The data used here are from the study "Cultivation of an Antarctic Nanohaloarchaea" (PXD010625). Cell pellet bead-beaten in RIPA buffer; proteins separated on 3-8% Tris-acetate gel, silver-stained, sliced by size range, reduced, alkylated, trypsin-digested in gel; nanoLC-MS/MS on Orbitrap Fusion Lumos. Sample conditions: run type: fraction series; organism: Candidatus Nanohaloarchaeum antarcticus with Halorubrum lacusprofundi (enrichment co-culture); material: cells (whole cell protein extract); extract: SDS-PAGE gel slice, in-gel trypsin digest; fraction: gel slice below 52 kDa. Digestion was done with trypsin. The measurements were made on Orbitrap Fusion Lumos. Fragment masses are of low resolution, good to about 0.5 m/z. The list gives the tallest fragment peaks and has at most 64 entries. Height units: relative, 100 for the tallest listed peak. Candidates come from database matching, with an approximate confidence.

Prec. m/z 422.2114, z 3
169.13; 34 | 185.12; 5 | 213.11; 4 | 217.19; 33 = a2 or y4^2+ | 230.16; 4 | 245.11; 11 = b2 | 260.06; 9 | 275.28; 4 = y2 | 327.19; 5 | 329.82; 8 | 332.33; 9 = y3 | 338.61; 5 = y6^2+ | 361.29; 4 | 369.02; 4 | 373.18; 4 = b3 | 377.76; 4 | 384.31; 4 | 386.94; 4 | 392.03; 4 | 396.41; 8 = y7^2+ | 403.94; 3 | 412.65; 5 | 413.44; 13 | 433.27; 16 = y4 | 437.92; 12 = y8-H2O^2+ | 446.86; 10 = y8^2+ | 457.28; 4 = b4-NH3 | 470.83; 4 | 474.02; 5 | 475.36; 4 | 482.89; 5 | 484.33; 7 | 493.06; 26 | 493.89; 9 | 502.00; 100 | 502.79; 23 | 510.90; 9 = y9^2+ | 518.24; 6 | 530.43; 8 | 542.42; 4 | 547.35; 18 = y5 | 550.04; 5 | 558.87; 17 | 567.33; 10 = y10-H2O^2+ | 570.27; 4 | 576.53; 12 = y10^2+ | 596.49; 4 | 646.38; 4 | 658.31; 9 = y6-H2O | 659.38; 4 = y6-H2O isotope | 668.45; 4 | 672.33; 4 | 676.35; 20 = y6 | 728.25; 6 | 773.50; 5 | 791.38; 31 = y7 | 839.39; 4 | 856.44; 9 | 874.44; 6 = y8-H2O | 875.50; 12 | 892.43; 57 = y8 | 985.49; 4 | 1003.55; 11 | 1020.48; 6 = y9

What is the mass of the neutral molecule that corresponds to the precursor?
1263.612 Da, the result of (m/z minus 1.00728) times 3.

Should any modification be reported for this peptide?
Negative.

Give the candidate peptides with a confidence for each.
{"LMQTDENTGKK": "99%"}

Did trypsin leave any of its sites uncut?
1 (after K10).

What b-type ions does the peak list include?
b2 and b3.